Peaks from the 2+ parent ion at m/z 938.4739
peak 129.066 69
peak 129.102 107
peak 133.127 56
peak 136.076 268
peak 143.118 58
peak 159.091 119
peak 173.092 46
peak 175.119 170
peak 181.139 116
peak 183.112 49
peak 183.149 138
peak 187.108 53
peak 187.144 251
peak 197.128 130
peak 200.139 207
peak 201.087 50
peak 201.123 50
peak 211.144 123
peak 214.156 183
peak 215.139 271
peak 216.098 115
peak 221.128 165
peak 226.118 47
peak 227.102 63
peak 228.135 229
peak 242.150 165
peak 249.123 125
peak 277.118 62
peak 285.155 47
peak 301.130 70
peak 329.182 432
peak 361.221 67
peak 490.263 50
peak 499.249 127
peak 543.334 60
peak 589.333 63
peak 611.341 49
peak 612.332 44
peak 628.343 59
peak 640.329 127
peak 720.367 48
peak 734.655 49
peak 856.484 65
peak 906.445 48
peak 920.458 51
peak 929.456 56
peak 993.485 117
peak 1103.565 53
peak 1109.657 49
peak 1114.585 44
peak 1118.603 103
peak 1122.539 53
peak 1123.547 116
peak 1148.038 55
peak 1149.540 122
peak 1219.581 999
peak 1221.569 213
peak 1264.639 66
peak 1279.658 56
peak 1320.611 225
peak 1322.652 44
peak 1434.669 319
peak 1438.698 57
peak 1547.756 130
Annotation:
175.119: y1 +R
361.221: y3 +SV
490.263: y4 +E
589.333: y5 +V
720.367: y6 +M
906.445: y7 +W
993.485: y8 +S
1122.539: y9 +E
1219.581: y10 +P
1320.611: y11 +T
1434.669: y12 +N
1547.756: y13 +L
215.139: b2 +TL
329.182: b3 +N
197.128: b2-18
640.329: b6-17
187.144: a2
929.456: parent-18^2+
187.108: int. SV
200.139: int. LN-28
216.098: int. NT
227.102: int. PE
228.135: int. LN
159.091: immonium W
Peptide call: TLNLNTPESWMVESVR (probable)
PTMs: none
Molecular formula: C81H130N22O27S
Monoisotopic mass: 1874.9196 Da
Error: +7.2 ppm
Intensity explained: 56%
Cleavages seen: 13 of 15
Species: Homo sapiens
Residues the ladder does not order: T1-L2, S14-V15

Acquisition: Sample origin: Homo sapiens. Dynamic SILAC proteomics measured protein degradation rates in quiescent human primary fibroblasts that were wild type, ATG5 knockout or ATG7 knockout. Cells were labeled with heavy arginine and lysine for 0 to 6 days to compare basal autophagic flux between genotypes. Conditions of this sample: strain: HCA2-hTert; material: primary fibroblasts; genotype: ATG5 knockout; treatment: heavy SILAC labeling (13C6 Arg, 13C6 Lys); time: 4 days of labeling; medium: SILAC MEM with 15% dialyzed FBS; setting: confluent quiescent culture; fraction: 5. Fragmentation = HCD.